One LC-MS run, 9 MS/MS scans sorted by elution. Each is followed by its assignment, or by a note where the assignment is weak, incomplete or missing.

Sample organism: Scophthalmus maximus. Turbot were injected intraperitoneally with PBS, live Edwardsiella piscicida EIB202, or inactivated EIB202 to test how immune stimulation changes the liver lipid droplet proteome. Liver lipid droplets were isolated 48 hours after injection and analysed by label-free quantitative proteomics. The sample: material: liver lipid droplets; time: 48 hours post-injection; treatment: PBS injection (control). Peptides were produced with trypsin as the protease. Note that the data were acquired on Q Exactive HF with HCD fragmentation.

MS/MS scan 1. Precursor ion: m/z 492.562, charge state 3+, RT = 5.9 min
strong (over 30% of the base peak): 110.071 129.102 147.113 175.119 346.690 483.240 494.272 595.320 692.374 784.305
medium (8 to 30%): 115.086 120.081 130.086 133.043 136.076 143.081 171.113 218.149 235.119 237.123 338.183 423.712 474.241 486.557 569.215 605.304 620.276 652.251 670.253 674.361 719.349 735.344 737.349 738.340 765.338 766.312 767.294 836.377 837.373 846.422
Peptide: AAC[+57.0215]HETNPTGVYR
Estimated probability: 99%
Theoretical neutral mass: 1474.6623 Da
Explained intensity: 55%
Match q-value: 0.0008
Residues the ladder does not order: C3-E5, T6-N7, G10-V11
Matched peaks: 175.119 y1, 338.183 y2, 494.272 y4, 595.320 y5, 692.374 y6, 346.690 y6^2, 143.081 b2, 569.215 b5, 784.305 b7, 674.361 y6-18, 652.251 b6-18, 115.086 a2, 486.557 precursor-18^3, 738.340 precursor^2, 110.071 imm(H), 133.043 imm(C(cam)), 136.076 imm(Y)

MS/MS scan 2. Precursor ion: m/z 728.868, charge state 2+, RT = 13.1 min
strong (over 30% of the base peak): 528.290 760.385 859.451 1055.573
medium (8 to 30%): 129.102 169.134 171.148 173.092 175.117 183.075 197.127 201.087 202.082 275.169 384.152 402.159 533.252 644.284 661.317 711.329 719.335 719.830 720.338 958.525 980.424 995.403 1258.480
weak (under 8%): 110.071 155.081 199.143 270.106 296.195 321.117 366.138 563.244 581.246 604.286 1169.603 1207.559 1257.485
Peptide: EASNPVVVQEE[+57.0215]AK
Estimated probability: 30%
Competing matches: EASNPVVVQE[+57.0215]EAK [30%]
Localization is not certain.
Matched peaks (best match): 533.252 y4, 661.317 y5, 760.385 y6, 859.451 y7, 958.525 y8, 1055.573 y9, 528.290 y9^2, 1169.603 y10, 201.087 b2, 402.159 b4, 129.102 y1-18, 644.284 y5-17, 183.075 b2-18, 270.106 b3-18, 384.152 b4-18, 581.246 b6-17, 173.092 a2, 169.134 int(PV-28), 171.148 int(VV-28), 197.127 int(PV), 199.143 int(VV), 202.082 int(SN), 296.195 int(PVV)

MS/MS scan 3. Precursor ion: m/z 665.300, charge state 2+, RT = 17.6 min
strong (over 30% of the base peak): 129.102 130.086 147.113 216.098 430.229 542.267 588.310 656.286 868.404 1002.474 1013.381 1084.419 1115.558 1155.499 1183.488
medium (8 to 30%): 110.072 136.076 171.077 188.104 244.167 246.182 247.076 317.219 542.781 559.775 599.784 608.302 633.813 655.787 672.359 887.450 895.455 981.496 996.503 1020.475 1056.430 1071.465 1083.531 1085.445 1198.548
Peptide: MDSTANEIEAVK, carrying a sodium ion in place of a proton (+21.982 Da) at an undetermined site
Estimated probability: 90%
Matched peaks: 147.113 y1, 246.182 y2, 317.219 y3, 895.455 y8, 996.503 y9, 1083.531 y10, 542.267 y10^2, 1198.548 y11, 599.784 y11^2, 247.076 b2, 1013.381 b9, 1084.419 b10, 1183.488 b11, 129.102 y1-18, 130.086 y1-17, 1056.430 a10, 1155.499 a11, 656.286 precursor-18^2

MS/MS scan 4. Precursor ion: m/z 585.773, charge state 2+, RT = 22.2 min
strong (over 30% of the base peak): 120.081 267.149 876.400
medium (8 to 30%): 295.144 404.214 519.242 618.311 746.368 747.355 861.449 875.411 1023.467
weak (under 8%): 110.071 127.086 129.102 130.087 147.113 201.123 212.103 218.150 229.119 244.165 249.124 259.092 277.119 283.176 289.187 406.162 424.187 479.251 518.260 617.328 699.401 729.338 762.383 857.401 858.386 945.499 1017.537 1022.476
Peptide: FFEEVN[+0.9840]DAAK
Estimated probability: 95%
Theoretical neutral mass: 1169.5241 Da
Explained intensity: 79%
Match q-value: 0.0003
Residues the ladder does not order: none
Matched peaks: 147.113 y1, 218.150 y2, 289.187 y3, 404.214 y4, 519.242 y5, 618.311 y6, 747.355 y7, 876.400 y8, 1023.467 y9, 295.144 b2, 424.187 b3, 129.102 y1-18, 130.087 y1-17, 201.123 y2-17, 729.338 y7-18, 858.386 y8-18, 267.149 a2, 229.119 int(EV), 249.124 int(FE-28), 259.092 int(EE), 277.119 int(FE), 406.162 int(FEE), 120.081 imm(F)

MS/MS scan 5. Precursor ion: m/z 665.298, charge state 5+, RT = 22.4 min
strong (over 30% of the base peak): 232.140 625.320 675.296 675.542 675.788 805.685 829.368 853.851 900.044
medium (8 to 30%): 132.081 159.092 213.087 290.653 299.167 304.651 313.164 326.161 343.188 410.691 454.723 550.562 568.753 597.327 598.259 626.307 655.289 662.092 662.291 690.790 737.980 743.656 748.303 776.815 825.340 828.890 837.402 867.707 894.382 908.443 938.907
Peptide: WRPGQPDAWTNHGLGPGDEDC[+57.0215]AHLH[+57.0215]NDGR
Estimated probability: 55%
Competing matches: WRPGQPDAWTNHGLGPGDEDC[+57.0215]AH[+57.0215]LHNDGR [10%]; WRPGQPDAWTNHGLGPGDEDC[+57.0215]AHLHND[+57.0215]GR [5%]
Localization is not certain.
Matched peaks (best match): 232.140 y2, 655.289 y5, 326.161 y8^3, 568.753 y9^2, 690.790 y11^2, 748.303 y12^2, 776.815 y13^2, 825.340 y14^2, 550.562 y14^3, 853.851 y15^2, 938.907 y17^2, 743.656 y20^3, 805.685 y21^3, 829.368 y22^3, 867.707 y23^3, 343.188 b2, 625.320 b5, 313.164 b5^2, 837.402 b7, 908.443 b8, 454.723 b8^2, 304.651 b5-17^2, 410.691 b7-17^2, 828.890 b15-17^2, 597.327 a5, 213.087 int(PD), 159.092 imm(W)

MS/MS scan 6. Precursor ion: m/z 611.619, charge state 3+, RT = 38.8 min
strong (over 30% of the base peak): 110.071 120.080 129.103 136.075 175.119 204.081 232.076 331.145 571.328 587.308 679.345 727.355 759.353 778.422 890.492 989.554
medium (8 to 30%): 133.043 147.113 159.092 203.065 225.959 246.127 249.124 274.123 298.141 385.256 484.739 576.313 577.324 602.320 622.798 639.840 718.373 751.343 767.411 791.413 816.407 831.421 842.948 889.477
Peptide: N[+0.9840]SIC[+57.0215]IFEHNM[+15.9949]GQPLR
Estimated probability: 90%
Theoretical neutral mass: 1831.8345 Da
Explained intensity: 42%
Residues the ladder does not order: N1-S2, F6-E7, N9-Q12, P13-L14
Matched peaks: 175.119 y1, 385.256 y3, 831.421 y7, 484.739 y8^2, 622.798 y10^2, 679.345 y11^2, 759.353 y12^2, 203.065 b2, 767.411 y7-64, 727.355 y12-64^2, 298.141 b3-18, 110.071 imm(H), 120.080 imm(F), 133.043 imm(C(cam))

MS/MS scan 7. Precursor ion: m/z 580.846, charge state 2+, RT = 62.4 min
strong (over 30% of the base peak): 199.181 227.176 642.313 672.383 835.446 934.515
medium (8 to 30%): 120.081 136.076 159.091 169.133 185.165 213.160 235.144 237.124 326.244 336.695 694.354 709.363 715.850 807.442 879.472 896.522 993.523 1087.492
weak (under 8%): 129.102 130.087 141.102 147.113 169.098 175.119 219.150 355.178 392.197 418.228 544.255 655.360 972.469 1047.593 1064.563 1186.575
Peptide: LIVYPWTLR
Estimated probability: 95%
Competing matches: LIVYPNGTRK [5%]
Different peptides fit this precursor.
Theoretical neutral mass: 1159.6754 Da
Explained intensity: 68%
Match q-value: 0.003
Residues the ladder does not order: P5-L8
Matched peaks (best match): 175.119 y1, 672.383 y5, 336.695 y5^2, 835.446 y6, 418.228 y6^2, 934.515 y7, 1047.593 y8, 227.176 b2, 326.244 b3, 655.360 y5-17, 199.181 a2, 185.165 int(IV-28), 213.160 int(IV), 136.076 imm(Y), 159.091 imm(W)

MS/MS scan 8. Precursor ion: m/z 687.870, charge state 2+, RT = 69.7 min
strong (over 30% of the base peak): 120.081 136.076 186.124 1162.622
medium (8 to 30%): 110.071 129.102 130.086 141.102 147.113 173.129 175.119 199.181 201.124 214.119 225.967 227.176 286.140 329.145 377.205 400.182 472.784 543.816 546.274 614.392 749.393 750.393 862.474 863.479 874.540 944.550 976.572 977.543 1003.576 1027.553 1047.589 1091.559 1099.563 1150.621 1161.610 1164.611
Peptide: [+57.0215]-GVDALLC[+57.0215]VLTEK
Estimated probability: 70%
Matched peaks: 147.113 y1, 377.205 y3, 749.393 y6, 862.474 y7, 1161.610 y10, 214.119 b2, 329.145 b3, 400.182 b4, 1099.563 b10, 129.102 y1-18, 130.086 y1-17, 186.124 a2, 286.140 int(VDA)

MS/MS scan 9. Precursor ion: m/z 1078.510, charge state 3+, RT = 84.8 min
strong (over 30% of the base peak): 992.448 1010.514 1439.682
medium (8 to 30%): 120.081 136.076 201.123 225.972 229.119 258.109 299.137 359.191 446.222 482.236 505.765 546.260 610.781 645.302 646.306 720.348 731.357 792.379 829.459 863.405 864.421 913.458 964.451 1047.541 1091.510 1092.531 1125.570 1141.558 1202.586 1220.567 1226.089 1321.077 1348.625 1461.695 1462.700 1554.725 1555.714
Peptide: [+57.0215]-NPVNYFAEVEQLAFDPSNMPPGIEASPDK
Estimated probability: 70%
Matched peaks: 359.191 y3, 446.222 y4, 646.306 y6, 913.458 y9, 1010.514 y10, 505.765 y10^2, 1141.558 y11, 1439.682 y14, 720.348 y14^2, 1554.725 y15, 482.236 b4, 645.302 b5, 792.379 b6, 863.405 b7, 992.448 b8, 1091.510 b9, 1220.567 b10, 1348.625 b11, 1461.695 b12, 964.451 a8, 201.123 int(EV-28), 229.119 int(EV), 258.109 int(EQ), 299.137 int(PSN), 120.081 imm(F), 136.076 imm(Y), 1462.700 b12 iso1